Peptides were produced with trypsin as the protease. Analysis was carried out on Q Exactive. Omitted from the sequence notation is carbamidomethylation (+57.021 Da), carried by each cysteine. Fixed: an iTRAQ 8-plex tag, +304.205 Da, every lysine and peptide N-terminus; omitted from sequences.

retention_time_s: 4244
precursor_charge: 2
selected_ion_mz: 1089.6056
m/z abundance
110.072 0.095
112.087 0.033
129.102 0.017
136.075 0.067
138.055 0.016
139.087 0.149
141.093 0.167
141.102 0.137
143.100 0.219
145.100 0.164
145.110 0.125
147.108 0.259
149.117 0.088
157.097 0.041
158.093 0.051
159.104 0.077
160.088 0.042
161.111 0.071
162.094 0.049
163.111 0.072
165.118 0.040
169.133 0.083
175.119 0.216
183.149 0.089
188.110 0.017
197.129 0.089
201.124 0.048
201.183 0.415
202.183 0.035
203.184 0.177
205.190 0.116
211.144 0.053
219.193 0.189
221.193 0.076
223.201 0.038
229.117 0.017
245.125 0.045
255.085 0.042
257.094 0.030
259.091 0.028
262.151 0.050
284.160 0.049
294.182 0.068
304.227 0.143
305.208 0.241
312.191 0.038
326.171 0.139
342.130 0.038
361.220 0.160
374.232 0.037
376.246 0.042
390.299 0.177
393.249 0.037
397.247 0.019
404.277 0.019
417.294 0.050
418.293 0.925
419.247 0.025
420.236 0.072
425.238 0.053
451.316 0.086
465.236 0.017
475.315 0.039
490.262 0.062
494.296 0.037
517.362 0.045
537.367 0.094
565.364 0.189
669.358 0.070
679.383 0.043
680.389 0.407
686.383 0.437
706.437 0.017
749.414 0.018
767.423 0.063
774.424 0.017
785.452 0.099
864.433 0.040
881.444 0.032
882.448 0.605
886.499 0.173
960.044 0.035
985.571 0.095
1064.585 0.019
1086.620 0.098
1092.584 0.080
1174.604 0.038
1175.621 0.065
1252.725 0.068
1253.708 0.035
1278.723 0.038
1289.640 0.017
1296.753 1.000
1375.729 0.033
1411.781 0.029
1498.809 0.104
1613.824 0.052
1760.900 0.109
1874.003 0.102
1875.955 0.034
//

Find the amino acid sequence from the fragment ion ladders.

Charge 2+ and m/z 1089.6056 put the neutral mass of the precursor at 2177.197 Da.

The y ions, taken from the C-terminus, build up from water plus a proton (19.018):
y1 175.119: +156.101 = R
y2 262.151: +87.032 = S
y3 361.220: +99.069 = V
y4 490.262: +129.042 = E
y6 686.383: +196.121 = tentatively P + V, order unknown
y7 785.452: +99.069 = V
y8 886.499: +101.047 = T
y9 985.571: +99.072 = V
y10 1086.620: +101.049 = T
y12 1296.753: +210.133 = tentatively L/I + P, order unknown
y13 1411.781: +115.028 = D
y14 1498.809: +87.028 = S
y15 1613.824: +115.015 = D
y16 1760.900: +147.076 = F
Intact peptide (MH+) less the final y ion: 417.30 = L/I with the terminal +304.21

b series (read from the N-terminus; start 1.007, a proton):
b1 418.293: +417.286 = L/I with the terminal +304.21
b2 565.364: +147.071 = F
b3 680.389: +115.025 = D
b4 767.423: +87.034 = S
b5 882.448: +115.025 = D
b7 1092.584: +210.136 = tentatively L/I + P, order unknown

Sequence with mass gaps: LFDSD[gap 210.136]TVTV[gap 196.121]EVSR. Each L may be isoleucine.

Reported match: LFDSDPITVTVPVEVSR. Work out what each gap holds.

Gap 210.136 -> PI (210.137)
Gap 196.121 -> PV (196.121)
Total: 2177.189 Da calculated, 2177.197 Da from the precursor.

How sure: 0.99
Peak annotations:
112.087	imm R-NH3
158.093	y1-NH3
169.133	int(VP-CO)
175.119	y1
183.149	int(PI-CO)
197.129	int(VP)
201.124	int(TV)
211.144	int(PI)
229.117	int(VE)
245.125	y2-NH3
262.151	y2
294.182	int(PIT-H2O)
312.191	int(PIT)
326.171	int(DPI)
361.220	y3
390.299	a1
397.247	int(VTVP)
418.293	b1
425.238	int(VPVE)
490.262	y4
537.367	a2
565.364	b2
669.358	y6-NH3
680.389	b3
686.383	y6
749.414	b4-H2O
767.423	b4
785.452	y7
864.433	b5-H2O
882.448	b5
886.499	y8
985.571	y9
1086.620	y10
1092.584	b7
1175.621	b8-H2O
1296.753	y12
1375.729	b10-H2O
1411.781	y13
1498.809	y14
1613.824	y15
1760.900	y16